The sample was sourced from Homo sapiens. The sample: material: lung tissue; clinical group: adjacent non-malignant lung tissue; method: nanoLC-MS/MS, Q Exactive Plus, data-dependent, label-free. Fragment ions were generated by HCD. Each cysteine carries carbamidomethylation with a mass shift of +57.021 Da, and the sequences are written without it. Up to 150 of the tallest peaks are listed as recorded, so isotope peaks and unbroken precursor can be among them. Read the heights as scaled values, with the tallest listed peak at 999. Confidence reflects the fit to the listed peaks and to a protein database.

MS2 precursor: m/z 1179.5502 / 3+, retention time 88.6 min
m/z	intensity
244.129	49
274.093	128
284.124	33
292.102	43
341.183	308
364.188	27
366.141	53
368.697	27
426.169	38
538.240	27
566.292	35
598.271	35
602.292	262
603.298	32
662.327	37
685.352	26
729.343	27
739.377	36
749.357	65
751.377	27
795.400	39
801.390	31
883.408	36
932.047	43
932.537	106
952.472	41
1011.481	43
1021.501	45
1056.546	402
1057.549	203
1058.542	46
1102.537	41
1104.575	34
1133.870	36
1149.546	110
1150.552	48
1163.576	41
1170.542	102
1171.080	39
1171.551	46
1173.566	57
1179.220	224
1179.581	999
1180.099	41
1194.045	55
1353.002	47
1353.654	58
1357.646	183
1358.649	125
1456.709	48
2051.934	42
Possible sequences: {"SNEFSTFTHKTVYFDFQVGEDPPLFPSENR with an M+1 precursor": 0.55}
Observed mass: 3535.629 Da (M+1 peak)
Peak assignments:
364.188 internal-TVY
426.169 internal-YFD
602.292 y5
603.298 y5 13C
749.357 y6
1056.546 y9
1057.549 y9 13C
1170.542 y20-NH3(2+)
1173.566 precursor-NH3(3+)
1179.220 precursor(3+)
1353.654 y23-NH3(2+)
1357.646 y12
1358.649 y12 13C
1456.709 y13